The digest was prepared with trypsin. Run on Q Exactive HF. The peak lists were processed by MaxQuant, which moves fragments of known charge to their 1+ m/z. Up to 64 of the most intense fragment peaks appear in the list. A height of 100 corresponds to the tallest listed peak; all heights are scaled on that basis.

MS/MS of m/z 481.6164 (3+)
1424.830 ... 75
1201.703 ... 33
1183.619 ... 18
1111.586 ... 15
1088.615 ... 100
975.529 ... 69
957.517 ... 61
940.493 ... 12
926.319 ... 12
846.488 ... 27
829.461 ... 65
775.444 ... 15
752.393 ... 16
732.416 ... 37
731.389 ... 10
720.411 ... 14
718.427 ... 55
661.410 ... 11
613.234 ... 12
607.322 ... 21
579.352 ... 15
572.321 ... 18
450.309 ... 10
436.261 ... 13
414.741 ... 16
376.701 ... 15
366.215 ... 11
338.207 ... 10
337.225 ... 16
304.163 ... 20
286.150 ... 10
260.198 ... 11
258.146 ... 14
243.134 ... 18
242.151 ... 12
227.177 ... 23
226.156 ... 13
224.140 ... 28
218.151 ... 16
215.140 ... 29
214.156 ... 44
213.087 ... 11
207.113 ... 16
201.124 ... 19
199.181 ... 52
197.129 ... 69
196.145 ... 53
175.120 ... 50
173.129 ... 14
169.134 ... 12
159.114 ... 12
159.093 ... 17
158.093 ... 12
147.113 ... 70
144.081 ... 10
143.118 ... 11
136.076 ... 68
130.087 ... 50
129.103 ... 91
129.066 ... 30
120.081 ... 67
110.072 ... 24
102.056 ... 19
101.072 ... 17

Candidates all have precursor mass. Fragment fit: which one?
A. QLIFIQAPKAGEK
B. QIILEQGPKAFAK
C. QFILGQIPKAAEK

QIILEQGPKAFAK, labeled B. Number of matched b and y ions: 4 for A, 10 for B and 1 for C.

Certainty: confident, 99%
Peak identities: 101.072 [a1] | 102.056 [imm(E)] | 120.081 [imm(F)] | 129.103 [y1-H2O] | 130.087 [y1-NH3] | 147.113 [y1] | 199.181 [II-CO internal] | 201.124 [y2-NH3] | 214.156 [a2] | 215.140 [LE-CO internal] | 218.151 [y2] | 224.140 [b2-H2O] | 226.156 [PK internal] | 227.177 [II internal] | 242.151 [b2] | 243.134 [LE internal] | 337.225 [b3-H2O] | 338.207 [b3-NH3] | 436.261 [y4] | 450.309 [b4-H2O] | 579.352 [b5-H2O] | 661.410 [y6] | 718.427 [y7] | 829.461 [y8-NH3] | 846.488 [y8] | 957.517 [y9-H2O] | 975.529 [y9] | 1088.615 [y10] | 1201.703 [y11]